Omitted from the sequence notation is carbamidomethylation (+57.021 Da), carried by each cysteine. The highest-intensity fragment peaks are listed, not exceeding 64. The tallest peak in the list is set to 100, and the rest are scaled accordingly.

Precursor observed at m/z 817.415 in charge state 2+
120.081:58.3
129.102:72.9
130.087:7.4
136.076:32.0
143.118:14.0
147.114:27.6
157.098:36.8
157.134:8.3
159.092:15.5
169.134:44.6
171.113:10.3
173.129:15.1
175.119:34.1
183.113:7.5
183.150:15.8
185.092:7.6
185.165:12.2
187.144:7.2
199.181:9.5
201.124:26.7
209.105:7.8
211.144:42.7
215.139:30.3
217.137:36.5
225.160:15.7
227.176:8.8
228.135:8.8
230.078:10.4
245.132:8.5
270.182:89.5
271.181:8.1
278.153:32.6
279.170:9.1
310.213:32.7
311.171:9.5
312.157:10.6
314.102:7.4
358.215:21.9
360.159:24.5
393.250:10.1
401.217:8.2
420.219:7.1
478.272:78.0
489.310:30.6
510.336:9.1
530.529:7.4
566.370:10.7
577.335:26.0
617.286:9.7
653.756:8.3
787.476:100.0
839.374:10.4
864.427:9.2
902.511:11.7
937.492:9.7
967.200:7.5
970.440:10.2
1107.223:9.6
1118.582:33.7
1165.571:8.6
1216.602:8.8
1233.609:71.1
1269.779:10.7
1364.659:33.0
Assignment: GVLMDDTDPLVTVMK
Match probability: 0.99
Source protein: 26S proteasome regulatory subunit 4 (PSMC1, P62191) | Location: 161-175 | Neutral mass: 1632.815 Da | Residues the ladder does not order: G1-V2, D6-T7, P9-L10, T12-V13
Identified fragments:
- y1, 147.114
- y2, 278.153
- y4, 478.272
- y5, 577.335
- y7, 787.476
- y8, 902.511
- y10, 1118.582
- y11, 1233.609
- y12, 1364.659
- b2, 157.098
- b3, 270.182
- b4, 401.217
- y1-NH3, 130.087
- a2, 129.102
- int. VT-CO, 173.129
- int. VT-H2O, 183.113
- int. PL-CO, 183.150
- int. VT, 201.124
- int. PL, 211.144
- int. LM-CO, 217.137
- int. LM, 245.132
- int. PLV, 310.213
- int. LMD, 360.159

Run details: The sample comes from Homo sapiens. Sample details: material: colon mucosa biopsy (sigmoid); clinical group: ulcerative colitis (non-inflamed tissue); method: nanoLC C18, Q Exactive Plus, positive DDA, label-free. Ions fragmented via HCD.